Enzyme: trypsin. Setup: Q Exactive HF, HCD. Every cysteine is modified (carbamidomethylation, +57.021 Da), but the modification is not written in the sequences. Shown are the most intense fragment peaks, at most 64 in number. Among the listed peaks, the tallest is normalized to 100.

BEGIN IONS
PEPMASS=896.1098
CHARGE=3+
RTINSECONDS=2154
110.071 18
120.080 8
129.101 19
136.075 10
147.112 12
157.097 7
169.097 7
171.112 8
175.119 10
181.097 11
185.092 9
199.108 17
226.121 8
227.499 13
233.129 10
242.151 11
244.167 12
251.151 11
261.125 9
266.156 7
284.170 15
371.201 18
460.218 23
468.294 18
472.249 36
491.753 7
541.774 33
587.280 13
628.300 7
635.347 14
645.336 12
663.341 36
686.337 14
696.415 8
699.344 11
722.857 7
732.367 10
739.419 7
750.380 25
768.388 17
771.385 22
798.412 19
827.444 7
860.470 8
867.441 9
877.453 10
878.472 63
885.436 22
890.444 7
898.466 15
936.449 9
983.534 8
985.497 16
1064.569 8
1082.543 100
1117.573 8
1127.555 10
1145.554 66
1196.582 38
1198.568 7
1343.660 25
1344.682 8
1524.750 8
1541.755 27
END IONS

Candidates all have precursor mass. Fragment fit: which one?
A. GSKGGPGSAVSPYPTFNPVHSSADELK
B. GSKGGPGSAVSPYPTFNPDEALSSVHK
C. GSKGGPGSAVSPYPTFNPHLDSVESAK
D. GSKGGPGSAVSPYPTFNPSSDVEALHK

It is D, GSKGGPGSAVSPYPTFNPSSDVEALHK. b and y ions matched in the spectrum: 15 for A, 16 for B, 15 for C and 19 for D.

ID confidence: very strong, 99%
Peak assignments: imm H 110.071, imm F 120.080, y1-H2O 129.101, imm Y 136.075, y1 147.112, SP-CO internal 157.097, AV internal 171.112, PT-H2O internal 181.097, SP internal 185.092, PT internal 199.108, PY-CO internal 233.129, LH internal 251.151, PY internal 261.125, y2 284.170, PTFN internal 460.218, y4 468.294, b12^2 491.753, y10^2 541.774, b8 628.300, b15-H2O^2 663.341, y6 696.415, b9 699.344, y13^2 722.857, y14^2 771.385, b10 798.412, b11-H2O 867.441, b11 885.436, p-NH3^3 890.444, y8 898.466, y17-NH3^2 936.449, y9 985.497, y10 1082.543, b13-H2O 1127.555, b13 1145.554, y11 1196.582, y24-H2O^2 1198.568, b15 1343.660, y14-NH3 1524.750, y14 1541.755